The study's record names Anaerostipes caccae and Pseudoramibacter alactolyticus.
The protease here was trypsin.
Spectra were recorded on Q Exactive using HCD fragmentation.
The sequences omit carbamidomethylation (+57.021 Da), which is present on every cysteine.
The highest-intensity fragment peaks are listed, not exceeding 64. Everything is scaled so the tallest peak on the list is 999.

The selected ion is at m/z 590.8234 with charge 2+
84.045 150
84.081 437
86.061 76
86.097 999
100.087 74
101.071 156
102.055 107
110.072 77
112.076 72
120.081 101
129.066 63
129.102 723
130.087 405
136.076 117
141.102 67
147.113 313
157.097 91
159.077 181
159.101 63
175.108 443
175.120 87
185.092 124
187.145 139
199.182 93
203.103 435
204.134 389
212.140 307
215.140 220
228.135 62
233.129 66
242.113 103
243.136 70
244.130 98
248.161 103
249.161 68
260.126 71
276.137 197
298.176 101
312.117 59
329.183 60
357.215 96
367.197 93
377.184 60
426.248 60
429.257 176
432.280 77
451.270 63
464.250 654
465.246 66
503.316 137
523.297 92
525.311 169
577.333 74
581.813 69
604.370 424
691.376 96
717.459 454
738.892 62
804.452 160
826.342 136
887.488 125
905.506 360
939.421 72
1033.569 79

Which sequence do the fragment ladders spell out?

Since the precursor at m/z 590.8234 has charge 2+, its neutral mass is 1179.632 Da.

From the C-terminus, the y series, with water plus one proton (19.018) as its origin:
y1 147.113: +128.095 = K
y2 204.134: +57.021 = G
y3 367.197: +163.063 = Y
y4 464.250: +97.053 = P
y5 577.333: +113.083 = L/I
y6 691.376: +114.043 = N
y7 804.452: +113.076 = L/I
y8 905.506: +101.054 = T
Gap from the last y ion to MH+: 275.13 = possibly F + Q, or K + M(+15.99) (order not shown)

b series read N-terminus first; origin at a proton (1.007):
b2 276.137: +275.130 = possibly F + Q, or K + M(+15.99) (order not shown)
b3 377.184: +101.047 = T

That gives (275.130 Da)TLNLPYGK; these steps do not settle the rest. L is written for L/I.

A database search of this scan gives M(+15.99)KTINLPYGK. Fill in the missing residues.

- M(+15.99)K: calculated 275.130, observed 275.130
Total: 1179.632 Da calculated, 1179.632 Da from the precursor.

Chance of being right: 0.99
Labelled peaks: 147.11 [y1+ +K] | 204.13 [y2+ +G] | 367.20 [y3+ +Y] | 464.25 [y4+ +P] | 577.33 [y5+ +L] | 691.38 [y6+ +N] | 804.45 [y7+ +I] | 905.51 [y8+ +T] | 276.14 [b2+ +M(+15.99)K] | 377.18 [b3+ +T] | 129.10 [y1-H2O+] | 130.09 [y1-NH3+] | 887.49 [y8-H2O+] | 212.14 [b2-CH4SO+] | 581.81 [p-H2O++] | 329.18 [int TIN] | 84.08 [K-NH3 immonium] | 86.10 [L/I immonium] | 136.08 [Y immonium]